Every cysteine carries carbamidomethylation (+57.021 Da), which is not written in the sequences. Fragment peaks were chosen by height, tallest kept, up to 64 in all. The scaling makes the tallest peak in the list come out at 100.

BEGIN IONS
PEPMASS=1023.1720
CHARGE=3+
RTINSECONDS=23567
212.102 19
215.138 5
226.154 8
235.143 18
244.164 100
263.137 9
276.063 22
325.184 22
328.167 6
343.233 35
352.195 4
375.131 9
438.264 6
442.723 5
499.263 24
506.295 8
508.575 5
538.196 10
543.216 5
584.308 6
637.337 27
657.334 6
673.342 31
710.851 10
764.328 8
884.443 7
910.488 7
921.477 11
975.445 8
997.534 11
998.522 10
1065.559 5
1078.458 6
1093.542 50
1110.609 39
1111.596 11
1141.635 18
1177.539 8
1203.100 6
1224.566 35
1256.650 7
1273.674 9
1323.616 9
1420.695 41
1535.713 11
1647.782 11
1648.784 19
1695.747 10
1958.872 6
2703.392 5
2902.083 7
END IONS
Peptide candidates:
#1 SLKETNPNLIYVCDPVMGDNGIMYVPK	near certain
Formula: C135H215N33O42S3 | Theoretical neutral mass: 3066.4865 Da | Share of listed intensity explained: 82% | Source protein: Pyridoxal kinase (TRIADDRAFT_25994, B3RX60) | Location: 99-125
Interpreted peaks:
mz,ion
244.164,y2
343.233,y3
506.295,y4
637.337,y5
921.477,y8
1093.542,y10
1224.566,y11
1323.616,y12
1420.695,y13
710.851,y13++
1535.713,y14
1695.747,y15
673.342,b6
884.443,b8
442.723,b8++
997.534,b9
499.263,b9++
1110.609,b10
1273.674,b11
1647.782,b14
226.154,y2-H2O
328.167,b6-H2O++
1256.650,b11-NH3
212.102,internal-NP
235.143,internal-YV-CO
263.137,internal-YV
276.063,internal-CD
325.184,internal-PNL
375.131,internal-VCD
538.196,internal-YVCD
1648.784,b14 iso1

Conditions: Material from Trichoplax sp. H2 was analysed. The sample: material: whole animals. Protease for the digest: trypsin. The spectra come from Q Exactive, and fragmentation was by HCD.